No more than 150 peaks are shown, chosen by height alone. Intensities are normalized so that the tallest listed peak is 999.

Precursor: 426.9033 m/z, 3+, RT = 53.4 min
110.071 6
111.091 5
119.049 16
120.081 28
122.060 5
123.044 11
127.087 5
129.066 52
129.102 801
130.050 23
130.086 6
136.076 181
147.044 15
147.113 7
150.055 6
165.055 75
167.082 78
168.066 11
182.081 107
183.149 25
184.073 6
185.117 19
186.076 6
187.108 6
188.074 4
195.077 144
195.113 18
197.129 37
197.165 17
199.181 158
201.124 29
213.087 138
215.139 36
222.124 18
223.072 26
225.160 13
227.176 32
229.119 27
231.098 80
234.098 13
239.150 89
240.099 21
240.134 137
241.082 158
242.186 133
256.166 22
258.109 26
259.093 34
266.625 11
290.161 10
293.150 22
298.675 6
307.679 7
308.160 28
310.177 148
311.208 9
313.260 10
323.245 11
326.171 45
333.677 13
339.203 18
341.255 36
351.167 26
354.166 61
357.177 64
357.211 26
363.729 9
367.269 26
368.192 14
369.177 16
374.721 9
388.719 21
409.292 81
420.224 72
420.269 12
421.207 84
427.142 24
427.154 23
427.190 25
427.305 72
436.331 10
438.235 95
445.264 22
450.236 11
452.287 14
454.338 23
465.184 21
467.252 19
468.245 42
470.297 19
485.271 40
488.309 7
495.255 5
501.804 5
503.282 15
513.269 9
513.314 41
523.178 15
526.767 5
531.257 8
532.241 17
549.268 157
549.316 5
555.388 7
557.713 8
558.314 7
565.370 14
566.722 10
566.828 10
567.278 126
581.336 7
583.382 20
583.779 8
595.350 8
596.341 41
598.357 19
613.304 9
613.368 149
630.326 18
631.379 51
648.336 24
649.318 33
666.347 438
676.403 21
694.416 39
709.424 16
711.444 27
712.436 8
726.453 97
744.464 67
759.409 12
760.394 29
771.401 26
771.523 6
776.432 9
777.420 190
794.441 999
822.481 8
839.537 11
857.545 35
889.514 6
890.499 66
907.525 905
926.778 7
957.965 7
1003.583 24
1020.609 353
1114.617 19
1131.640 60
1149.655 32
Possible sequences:
1. EEILKVEQKY: confident, 99%
Elemental formula: C58H95N13O19
Calculated mass: 1277.6867 Da
Explained intensity: 61%
Bond coverage: 9 of 9
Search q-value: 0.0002
Measured neutral mass: 1277.688 Da
Peak identities:
136.08  Imm-Y
182.08  y1
199.18  internal-IL-CO
201.12  internal-VE-CO
227.18  internal-IL
229.12  internal-VE
231.10  a2
240.10  internal-EQ-H2O
241.08  b2-H2O
242.19  internal-LK
258.11  internal-EQ
259.09  b2
293.15  y2-NH3
310.18  y2
333.68  y5^2
339.20  internal-KVE-H2O
341.26  internal-LKV
354.17  b3-H2O
357.18  internal-VEQ
357.21  internal-KVE
388.72  y6-H2O^2
420.22  y3-H2O
421.21  y3-NH3
438.24  y3
445.26  y7-H2O^2
454.34  internal-ILKV
467.25  b4-H2O
470.30  internal-LKVE
485.27  b8^2
501.80  y8-H2O^2
549.27  y4-H2O
549.32  b9^2
567.28  y4
595.35  b5-H2O
648.34  y5-H2O
649.32  y5-NH3
666.35  y5
694.42  b6-H2O
776.43  y6-H2O
777.42  y6-NH3
794.44  y6
889.51  y7-H2O
890.50  y7-NH3
907.53  y7
1003.58  y8-NH3
1020.61  y8
1131.64  y9-H2O
1149.66  y9

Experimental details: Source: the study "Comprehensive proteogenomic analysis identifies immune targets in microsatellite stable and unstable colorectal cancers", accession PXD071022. Organism: Homo sapiens. Sample conditions: material: primary tumor tissue (colon); clinical group: colorectal signet ring cell carcinoma; extract: HLA class I peptides (W6/32 immunoprecipitation). Protease digestion: not performed. Spectra from Orbitrap Ascend.